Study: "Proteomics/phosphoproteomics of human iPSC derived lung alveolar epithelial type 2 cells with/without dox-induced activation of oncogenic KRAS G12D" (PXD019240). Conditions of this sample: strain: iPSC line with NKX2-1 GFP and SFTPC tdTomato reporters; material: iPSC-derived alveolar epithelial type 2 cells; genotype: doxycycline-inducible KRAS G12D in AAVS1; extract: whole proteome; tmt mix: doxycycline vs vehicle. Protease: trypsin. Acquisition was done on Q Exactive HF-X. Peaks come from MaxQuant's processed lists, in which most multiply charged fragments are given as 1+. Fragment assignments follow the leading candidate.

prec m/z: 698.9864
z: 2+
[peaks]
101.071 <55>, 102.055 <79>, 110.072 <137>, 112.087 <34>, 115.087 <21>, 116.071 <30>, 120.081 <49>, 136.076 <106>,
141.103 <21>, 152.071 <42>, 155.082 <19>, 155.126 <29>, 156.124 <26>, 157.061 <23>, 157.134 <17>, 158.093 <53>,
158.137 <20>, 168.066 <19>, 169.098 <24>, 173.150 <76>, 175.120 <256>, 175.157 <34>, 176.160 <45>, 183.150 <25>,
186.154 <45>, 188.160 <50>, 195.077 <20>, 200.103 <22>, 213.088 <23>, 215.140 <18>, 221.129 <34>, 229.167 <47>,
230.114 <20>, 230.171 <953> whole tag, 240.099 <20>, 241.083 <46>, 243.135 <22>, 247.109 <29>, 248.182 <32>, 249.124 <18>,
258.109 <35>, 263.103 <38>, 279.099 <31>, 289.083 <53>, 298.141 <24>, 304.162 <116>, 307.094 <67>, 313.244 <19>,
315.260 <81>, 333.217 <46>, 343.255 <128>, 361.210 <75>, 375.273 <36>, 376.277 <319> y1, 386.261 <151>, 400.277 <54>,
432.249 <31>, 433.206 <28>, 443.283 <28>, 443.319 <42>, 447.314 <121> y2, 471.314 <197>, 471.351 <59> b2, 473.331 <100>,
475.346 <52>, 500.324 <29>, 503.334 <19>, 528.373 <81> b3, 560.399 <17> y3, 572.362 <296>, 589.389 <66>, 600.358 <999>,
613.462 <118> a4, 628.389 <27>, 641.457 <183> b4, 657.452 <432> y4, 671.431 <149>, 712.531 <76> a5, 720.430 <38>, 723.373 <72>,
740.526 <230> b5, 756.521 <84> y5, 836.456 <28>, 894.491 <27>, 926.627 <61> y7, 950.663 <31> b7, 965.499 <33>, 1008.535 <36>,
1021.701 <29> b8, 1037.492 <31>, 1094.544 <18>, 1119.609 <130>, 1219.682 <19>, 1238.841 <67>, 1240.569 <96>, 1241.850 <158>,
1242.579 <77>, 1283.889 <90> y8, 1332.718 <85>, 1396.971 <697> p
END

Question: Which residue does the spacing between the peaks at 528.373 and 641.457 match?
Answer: With a residue mass of 113.084, leucine or isoleucine (L/I) matches the gap of 113.084.

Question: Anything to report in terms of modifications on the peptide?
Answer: Yes: a TMT 6/10/11-plex tag on K2 and a TMT 6/10/11-plex tag on K9.

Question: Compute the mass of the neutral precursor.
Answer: Evaluating 2 × (m/z − 1.00728) gives 1395.958 Da.

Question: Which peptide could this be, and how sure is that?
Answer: LK[+229.1629]GIVPLAK[+229.1629] [very strong, 99%]

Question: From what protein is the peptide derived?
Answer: Protein disulfide-isomerase A3 (PDIA3, P30101), residues 74 to 82.